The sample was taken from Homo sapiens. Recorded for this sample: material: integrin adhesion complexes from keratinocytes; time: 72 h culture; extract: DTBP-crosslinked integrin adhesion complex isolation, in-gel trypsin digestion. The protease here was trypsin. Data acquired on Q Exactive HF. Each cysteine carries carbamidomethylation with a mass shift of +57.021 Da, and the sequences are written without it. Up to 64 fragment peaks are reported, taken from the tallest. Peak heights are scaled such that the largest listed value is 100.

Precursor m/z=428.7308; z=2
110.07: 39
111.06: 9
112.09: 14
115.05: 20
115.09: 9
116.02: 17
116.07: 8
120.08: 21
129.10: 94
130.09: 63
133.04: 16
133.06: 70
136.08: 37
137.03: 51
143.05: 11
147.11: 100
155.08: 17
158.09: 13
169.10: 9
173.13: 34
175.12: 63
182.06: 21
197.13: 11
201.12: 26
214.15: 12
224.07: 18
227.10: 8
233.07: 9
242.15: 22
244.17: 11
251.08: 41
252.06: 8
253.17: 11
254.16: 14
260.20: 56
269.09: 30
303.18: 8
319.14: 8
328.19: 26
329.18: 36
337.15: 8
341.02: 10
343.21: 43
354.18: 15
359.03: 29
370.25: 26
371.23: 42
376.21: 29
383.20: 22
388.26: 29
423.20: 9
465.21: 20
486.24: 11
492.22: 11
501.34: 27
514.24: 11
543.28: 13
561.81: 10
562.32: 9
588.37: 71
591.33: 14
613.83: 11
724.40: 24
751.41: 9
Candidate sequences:
* DH[Oxidation]SIQIK - likely
Neutral mass: 855.447 Da
Fragment ions: 110.07 -> immonium H; 129.10 -> y1-H2O; 130.09 -> y1-NH3; 147.11 -> y1; 251.08 -> b2-H2O; 260.20 -> y2; 269.09 -> b2; 329.18 -> internal SIQ; 354.18 -> internal H[Oxidation]SI; 370.25 -> y3-H2O; 371.23 -> y3-NH3; 388.26 -> y3; 501.34 -> y4; 588.37 -> y5; 724.40 -> y6-NH3